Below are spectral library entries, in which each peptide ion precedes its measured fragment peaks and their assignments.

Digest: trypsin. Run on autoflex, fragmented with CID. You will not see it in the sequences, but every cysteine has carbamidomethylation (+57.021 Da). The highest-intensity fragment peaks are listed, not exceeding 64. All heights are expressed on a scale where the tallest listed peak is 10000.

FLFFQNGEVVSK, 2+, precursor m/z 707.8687
```
233.165 / 2673 a2
261.155 / 1052
261.161 / 2544 b2
262.172 / 483
295.141 / 367
295.151 / 339
333.224 / 1311
363.217 / 318
408.229 / 1941 b3
408.245 / 379
423.202 / 455 internal FFQ
429.191 / 337
432.282 / 1476 y4
432.323 / 346
527.306 / 318 a4
528.292 / 330
555.295 / 453 b4
561.319 / 464 y5
570.262 / 347
577.768 / 359
578.317 / 770
617.317 / 455
618.345 / 1477 y6
626.303 / 738
634.316 / 316
676.329 / 293
683.366 / 396
699.848 / 389
715.375 / 438
723.321 / 395
732.361 / 1454
732.387 / 4119 y7
732.437 / 424
757.351 / 370
797.411 / 414
822.371 / 349
825.378 / 515
842.389 / 493
843.415 / 1481 y8-NH3
843.442 / 453
860.397 / 993
860.445 / 3621 y8
870.413 / 383
922.450 / 493
989.494 / 349 y9-H2O
990.498 / 500 y9-NH3
1007.515 / 5776 y9
1008.472 / 706
1082.532 / 617 b9
1136.592 / 317
1137.560 / 376 y10-NH3
1137.575 / 818
1154.521 / 909
1154.584 / 10000 y10
1181.601 / 401 b10
1240.633 / 295
1267.611 / 693
1267.671 / 1218 y11
1277.640 / 601
1397.730 / 561
1414.617 / 914
1414.634 / 807
1414.735 / 5190 parent
1416.810 / 343
```
Confidence: 99%

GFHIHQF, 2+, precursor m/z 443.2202
```
251.154 / 1295
252.155 / 1174
254.133 / 1255
266.130 / 1191
276.136 / 5815 y2-H2O
277.110 / 1053
294.144 / 1450 y2
324.142 / 2025 b3-H2O
338.190 / 1393
341.181 / 10000 y5++
342.137 / 1197
342.153 / 3584 b3
342.167 / 2365
360.706 / 995
370.205 / 3999
388.202 / 2371
396.165 / 3152
398.180 / 1300
414.698 / 2175
415.211 / 1656
431.199 / 3376 y3
434.191 / 3325
441.259 / 3071
455.242 / 4487 b4
489.281 / 1329
513.275 / 2612
516.263 / 1484
516.276 / 1329
522.772 / 1582
527.251 / 1007
527.261 / 2037 y4-NH3
534.273 / 1927
544.291 / 2152 y4
563.340 / 1019
564.295 / 1639
564.311 / 1571
566.323 / 1473
576.274 / 1266
582.337 / 3940
590.317 / 3584
592.301 / 6357 b5
609.322 / 3896
618.310 / 1007
646.309 / 1070
651.390 / 1777
661.364 / 5239
664.328 / 5913 y5-NH3
674.356 / 1168
681.344 / 8877 y5
681.361 / 1997
683.376 / 3054
720.344 / 5381
720.370 / 3096 b6
721.337 / 2169
757.397 / 1554
763.409 / 1841
793.432 / 2498
802.448 / 1582
812.394 / 1945
828.455 / 1346
851.427 / 984
868.437 / 2957
872.406 / 1024
885.438 / 5640 parent
```
Confidence: 95%